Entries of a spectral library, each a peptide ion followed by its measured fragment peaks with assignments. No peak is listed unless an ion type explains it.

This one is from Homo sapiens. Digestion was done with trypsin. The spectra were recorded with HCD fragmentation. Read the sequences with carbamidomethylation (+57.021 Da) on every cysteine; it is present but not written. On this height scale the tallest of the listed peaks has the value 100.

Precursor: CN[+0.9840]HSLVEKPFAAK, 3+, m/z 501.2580
110.07 22 Imm-H
129.10 86 y1-H2O
130.09 18 y1-NH3
147.11 23 y1
201.13 6 y2-NH3
217.14 22 internal-PF-CO
218.15 8 y2
225.10 6 internal-HS
245.13 24 internal-PF
267.16 20 y5++
289.19 9 y3
316.17 38 internal-PFA
387.20 7 internal-PFAA
413.12 20 b3
436.26 9 y4
445.26 5 y8++
482.15 6 b4-H2O
483.14 8 b4-NH3
495.58 10 precursor-NH3+++
533.31 100 y5
545.32 6 y10++
595.23 25 b5-H2O
613.24 30 b5
712.31 26 b6
790.46 9 y7
824.33 9 b7-NH3
P(correct): 0.99

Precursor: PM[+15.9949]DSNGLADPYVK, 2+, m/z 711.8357
129.10 11 y1-H2O
130.09 5 y1-NH3
136.08 3 Imm-Y
147.11 11 y1
181.10 10 b2-CH4SO
213.09 3 internal-DP
228.17 5 y2-H2O
233.13 24 internal-PY-CO
245.10 14 b2
246.18 23 y2
261.12 44 internal-PY
263.07 3 internal-M[+15.9949]D
296.13 9 b3-CH4SO
360.12 11 b3
360.19 16 internal-PYV
409.25 3 y3
497.20 3 b5-CH4SO
506.30 100 y4
544.17 3 b5-NH3
601.19 4 b6-NH3
692.36 4 y6
853.37 9 b9-CH4SO
862.47 4 y8
917.37 10 b9
1178.56 5 y11
P(correct): 0.99

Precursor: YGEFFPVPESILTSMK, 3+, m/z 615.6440
102.06 12 Imm-E
120.08 89 Imm-F
129.10 14 y1-H2O
130.09 4 y1-NH3
136.08 38 Imm-Y
147.11 9 y1
169.13 13 internal-PV-CO
173.13 8 internal-SI-CO
187.14 6 internal-LT-CO
197.13 5 internal-PV
199.11 15 internal-PE-CO
201.12 8 internal-SI
215.14 6 internal-LT
227.10 22 internal-PE
334.14 15 internal-GEF
350.13 9 b3
365.18 8 y3
466.23 14 y4
497.20 13 b4
503.27 61 y9++
579.32 21 y5
644.27 52 b5
741.32 28 b6
779.44 31 y7
908.47 22 y8
987.51 5 y9-H2O
1005.53 100 y9
P(correct): 0.99

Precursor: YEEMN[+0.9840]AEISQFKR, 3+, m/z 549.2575
120.08 23 Imm-F
136.08 100 Imm-Y
175.12 26 y1
201.09 6 internal-AE
201.12 5 internal-IS
247.07 6 internal-MN[+0.9840]
259.09 8 internal-EE
265.12 58 a2
293.11 29 b2
316.11 7 internal-N[+0.9840]AE
389.73 7 y6++
422.16 8 b3
450.29 10 y3
454.25 5 y7++
489.77 11 y8++
547.29 13 y9++
578.34 8 y4
612.81 12 y10++
665.37 56 y5
668.32 11 y11-H2O++
677.33 12 y11++
732.85 6 y12-H2O++
733.35 7 y12-H2O++ M+1
741.85 7 y12++
778.46 33 y6
907.50 22 y7
1093.57 17 y9
P(correct): 0.99

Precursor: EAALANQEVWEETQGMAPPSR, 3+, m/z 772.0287
159.09 13 Imm-W
175.12 5 y1
201.09 5 b2
228.63 8 y4++
230.11 6 internal-TQ
241.08 2 internal-EE-H2O
243.11 4 internal-NQ
259.09 2 internal-EE
272.12 12 b3
287.13 4 internal-TQG
299.17 2 internal-LAN
316.13 10 internal-WE
359.20 9 y3
367.20 5 b4-H2O
372.15 4 internal-NQE
385.20 3 b4
413.21 2 y8-H2O++
438.24 5 b5-H2O
439.23 7 y4-NH3
445.17 4 internal-WEE
456.25 100 y4
471.22 3 internal-NQEV
527.29 30 y5
658.33 14 y6
681.32 5 b7-NH3
698.34 4 b7
715.35 60 y7
809.37 5 b8-H2O
810.36 5 b8-NH3
826.38 6 y8-NH3
827.39 8 b8
843.41 13 y8
909.43 9 b9-NH3
926.46 13 b9
944.46 10 y9
1073.51 8 y10
1112.52 6 b10
1202.53 4 y11
1241.57 4 b11
1370.61 2 b12
1388.63 4 y12
P(correct): 0.99